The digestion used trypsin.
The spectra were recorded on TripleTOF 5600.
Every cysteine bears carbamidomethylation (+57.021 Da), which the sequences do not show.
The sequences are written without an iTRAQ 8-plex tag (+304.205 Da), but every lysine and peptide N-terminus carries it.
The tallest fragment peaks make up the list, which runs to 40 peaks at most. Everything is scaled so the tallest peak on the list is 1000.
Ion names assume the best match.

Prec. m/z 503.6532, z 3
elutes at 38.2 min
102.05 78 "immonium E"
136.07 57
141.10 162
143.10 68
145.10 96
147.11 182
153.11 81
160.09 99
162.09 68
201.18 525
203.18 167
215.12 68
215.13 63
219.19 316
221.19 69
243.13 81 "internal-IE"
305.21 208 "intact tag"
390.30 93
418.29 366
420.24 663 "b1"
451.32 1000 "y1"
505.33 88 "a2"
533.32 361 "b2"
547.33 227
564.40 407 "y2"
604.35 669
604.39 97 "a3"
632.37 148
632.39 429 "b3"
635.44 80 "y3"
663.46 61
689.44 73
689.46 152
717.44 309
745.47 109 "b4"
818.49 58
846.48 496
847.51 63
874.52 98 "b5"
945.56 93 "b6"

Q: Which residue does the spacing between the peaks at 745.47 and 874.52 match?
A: They sit 129.05 apart, and that matches glutamate (E) (residue mass 129.04).

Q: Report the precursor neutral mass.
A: The value is 1507.938 Da, the product of (m/z − 1.00728) and 3.

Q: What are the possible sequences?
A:
1) DLVIEALK (confidence 0.98)